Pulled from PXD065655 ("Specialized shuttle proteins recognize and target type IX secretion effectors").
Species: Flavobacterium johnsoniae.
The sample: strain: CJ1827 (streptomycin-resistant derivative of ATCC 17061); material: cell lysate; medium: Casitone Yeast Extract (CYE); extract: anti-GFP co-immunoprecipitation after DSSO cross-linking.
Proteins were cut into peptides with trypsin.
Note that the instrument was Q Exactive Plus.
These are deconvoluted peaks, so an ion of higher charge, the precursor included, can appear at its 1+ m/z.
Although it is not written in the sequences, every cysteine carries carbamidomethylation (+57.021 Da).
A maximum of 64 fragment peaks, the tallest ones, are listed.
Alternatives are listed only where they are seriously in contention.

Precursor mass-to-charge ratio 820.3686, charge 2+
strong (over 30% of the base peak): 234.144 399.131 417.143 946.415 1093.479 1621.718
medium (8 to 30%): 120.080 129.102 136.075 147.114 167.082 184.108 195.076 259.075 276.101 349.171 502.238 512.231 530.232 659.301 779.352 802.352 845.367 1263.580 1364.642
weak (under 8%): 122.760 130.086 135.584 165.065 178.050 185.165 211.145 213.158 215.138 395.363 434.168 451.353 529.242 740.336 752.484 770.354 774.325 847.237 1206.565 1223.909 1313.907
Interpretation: QM[Oxidation]TGIFTADFYDSK - 99%
Mods: oxidation on M2 | Calculated mass: 1638.7236 Da | Precursor error: -0.6 ppm | Bonds covered: 12 of 13 | Species: Flavobacterium johnsoniae | Order not fixed by the main ion series: Q1-M2
Assignments:
mz,ion
120.080,F immonium
129.102,y1-H2O
130.086,y1-NH3
136.075,Y immonium
147.114,y1
234.144,y2
259.075,b2-NH3
276.101,b2
349.171,y3
417.143,b4-NH3
434.168,b4
512.231,y4
529.242,b5-H2O
530.232,b5-NH3
659.301,y5
774.325,y6
845.367,y7
946.415,y8
1093.479,y9
1206.565,y10
1263.580,y11
1364.642,y12